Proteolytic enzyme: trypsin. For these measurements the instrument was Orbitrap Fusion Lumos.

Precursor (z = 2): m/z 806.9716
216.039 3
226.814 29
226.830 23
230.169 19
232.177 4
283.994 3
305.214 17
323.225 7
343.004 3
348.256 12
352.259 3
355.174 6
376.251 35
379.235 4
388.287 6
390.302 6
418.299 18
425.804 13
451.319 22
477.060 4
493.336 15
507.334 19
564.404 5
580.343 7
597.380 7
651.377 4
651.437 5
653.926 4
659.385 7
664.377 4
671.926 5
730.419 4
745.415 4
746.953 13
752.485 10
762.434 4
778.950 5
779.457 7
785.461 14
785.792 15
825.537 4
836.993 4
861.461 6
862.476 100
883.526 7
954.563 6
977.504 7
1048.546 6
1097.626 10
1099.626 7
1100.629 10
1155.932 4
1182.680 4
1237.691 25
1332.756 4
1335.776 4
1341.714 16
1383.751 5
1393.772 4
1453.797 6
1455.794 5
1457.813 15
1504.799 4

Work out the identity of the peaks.
376.251 (b1) | 1237.691 (y8) | 451.319 (y1) | 305.214 (intact tag) | 348.256 (a1) | 752.485 (y4) | 883.526 (y5) | 659.385 (b3) | 355.174 (int(PWA)) | 954.563 (y6) | 861.461 (b5) | 651.437 (y3) | 564.404 (y2) | 730.419 (b4)

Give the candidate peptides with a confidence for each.
(+304.21)-APWAMTSLK(+304.21)
Estimated probability: 99%
Probable co-eluting peptide: (+304.21)-IK(+304.21)YPM(+15.99)LADPTFQLTR/3 at m/z 806.79, with 664.377 (y5) | 862.476 (y7) | 977.504 (y8) | 1048.546 (y9)